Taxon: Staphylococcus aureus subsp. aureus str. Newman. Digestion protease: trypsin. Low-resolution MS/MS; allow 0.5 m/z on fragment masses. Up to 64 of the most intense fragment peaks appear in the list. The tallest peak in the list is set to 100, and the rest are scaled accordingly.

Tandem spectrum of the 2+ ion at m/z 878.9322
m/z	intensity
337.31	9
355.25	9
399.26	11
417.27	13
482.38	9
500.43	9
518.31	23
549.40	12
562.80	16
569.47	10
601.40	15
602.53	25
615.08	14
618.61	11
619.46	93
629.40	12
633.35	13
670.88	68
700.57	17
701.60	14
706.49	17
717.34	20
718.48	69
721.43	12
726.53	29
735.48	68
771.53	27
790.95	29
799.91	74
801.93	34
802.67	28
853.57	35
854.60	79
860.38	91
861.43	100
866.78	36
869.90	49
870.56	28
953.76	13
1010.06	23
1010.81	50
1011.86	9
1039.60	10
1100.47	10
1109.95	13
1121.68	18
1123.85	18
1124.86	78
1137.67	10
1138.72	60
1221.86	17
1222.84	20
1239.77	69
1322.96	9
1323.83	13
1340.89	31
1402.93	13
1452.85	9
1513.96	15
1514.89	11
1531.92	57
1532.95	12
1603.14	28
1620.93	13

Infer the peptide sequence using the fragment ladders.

Precursor record: m/z 878.9322 | charge 2+ | neutral mass 1755.850 Da.

The y series is read from the C-terminus and starts from water plus a proton (19.018):
y 355.25: +336.23 = an unassigned stretch
y 619.46: +264.21 = possibly T + Y (order not shown)
y 718.48: +99.02 = V
y 854.60: +136.12 = an unassigned stretch
y 953.76: +99.16 = V
y 1010.81: +57.05 = G
y 1124.86: +114.05 = N
y 1239.77: +114.91 = D
y 1340.89: +101.12 = T
From the last y ion up to MH+: 415.97 = an unassigned stretch

b ions, from the N-terminus, starting at a proton (1.007):
b 417.27: +416.26 = an unassigned stretch
b 633.35: +216.08 = possibly D + T, or E + S (order not shown)
b 1039.60: +406.25 = an unassigned stretch
b 1138.72: +99.12 = V
b 1402.93: +264.21 = possibly T + Y (order not shown)
b 1531.92: +128.99 = E
b 1603.14: +71.22 = A
Gap from the last b ion to MH+ - H2O: 135.71 = an unassigned stretch

Together the steps give [416.26]TDNGV[136.12]V[264.21]EA[135.71], with each open stretch written as its mass.

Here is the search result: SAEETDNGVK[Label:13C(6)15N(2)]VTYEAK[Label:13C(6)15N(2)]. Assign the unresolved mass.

416.26 = SAEE (calculated 416.154)
136.12 = K[Label:13C(6)15N(2)] (calculated 136.109)
264.21 = TY (calculated 264.111)
135.71 = K[Label:13C(6)15N(2)] (calculated 136.109)
Peptide mass: 1755.850 Da (calculated).

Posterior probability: 0.99
Identified fragments: 337.31: y3-18; 355.25: y3; 399.26: b4-18; 417.27: b4; 500.43: b5-18 or y4-18; 518.31: b5 or y4; 601.40: y5-18; 602.53: y5-17; 619.46: y5; 633.35: b6; 670.88: y12^2; 700.57: y6-18; 718.48: y6; 735.48: y13^2; 799.91: y14^2; 854.60: y7; 869.90: prec-18^2; 953.76: y8; 1010.81: y9; 1011.86: y9+i; 1039.60: b10; 1121.68: b11-17; 1124.86: y10; 1138.72: b11; 1221.86: y11-18 or b12-18; 1222.84: y11-17 or b12-17; 1239.77: y11; 1323.83: y12-17; 1340.89: y12; 1402.93: b13; 1452.85: y13-17; 1513.96: b14-18; 1514.89: b14-18+i; 1531.92: b14; 1532.95: b14+i; 1603.14: b15